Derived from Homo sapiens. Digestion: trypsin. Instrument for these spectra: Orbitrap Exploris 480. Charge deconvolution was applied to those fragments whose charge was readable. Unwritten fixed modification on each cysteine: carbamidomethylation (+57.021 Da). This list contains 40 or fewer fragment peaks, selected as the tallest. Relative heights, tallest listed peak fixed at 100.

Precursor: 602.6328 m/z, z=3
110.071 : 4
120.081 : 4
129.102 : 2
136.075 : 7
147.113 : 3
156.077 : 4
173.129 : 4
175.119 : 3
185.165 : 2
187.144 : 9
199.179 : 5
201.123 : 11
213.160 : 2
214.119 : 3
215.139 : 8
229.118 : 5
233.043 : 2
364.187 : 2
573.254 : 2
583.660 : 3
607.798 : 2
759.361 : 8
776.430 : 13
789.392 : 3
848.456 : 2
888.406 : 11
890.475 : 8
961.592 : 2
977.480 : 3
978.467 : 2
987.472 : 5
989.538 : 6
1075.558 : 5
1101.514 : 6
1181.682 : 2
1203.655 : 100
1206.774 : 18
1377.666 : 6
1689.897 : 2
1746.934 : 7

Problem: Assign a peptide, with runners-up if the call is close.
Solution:
1) VESIYLNVESVCTHR (secure)

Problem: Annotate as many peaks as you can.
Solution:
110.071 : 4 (immonium H)
120.081 : 4 (?)
129.102 : 2 (?)
136.075 : 7 (immonium Y)
147.113 : 3 (?)
156.077 : 4 (?)
173.129 : 4 (?)
175.119 : 3 (y1)
185.165 : 2 (?)
187.144 : 9 (?)
199.179 : 5 (?)
201.123 : 11 (a2)
213.160 : 2 (?)
214.119 : 3 (?)
215.139 : 8 (?)
229.118 : 5 (b2)
233.043 : 2 (?)
364.187 : 2 (SIY internal)
573.254 : 2 (y4)
583.660 : 3 (?)
607.798 : 2 (y10++)
759.361 : 8 (y6)
776.430 : 13 (?)
789.392 : 3 (y13++)
848.456 : 2 (?)
888.406 : 11 (y7)
890.475 : 8 (?)
961.592 : 2 (?)
977.480 : 3 (?)
978.467 : 2 (?)
987.472 : 5 (y8)
989.538 : 6 (?)
1075.558 : 5 (?)
1101.514 : 6 (y9)
1181.682 : 2 (?)
1203.655 : 100 (?)
1206.774 : 18 (?)
1377.666 : 6 (y11)
1689.897 : 2 (?)
1746.934 : 7 (?)

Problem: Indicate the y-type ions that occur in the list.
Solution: y1, y4, y6, y7, y8, y9, y10, y11 and y13.

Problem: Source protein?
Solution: 6-phosphofructo-2-kinase/fructose-2,6-bisphosphatase 3 (PFKFB3, Q16875), residues 429 to 443.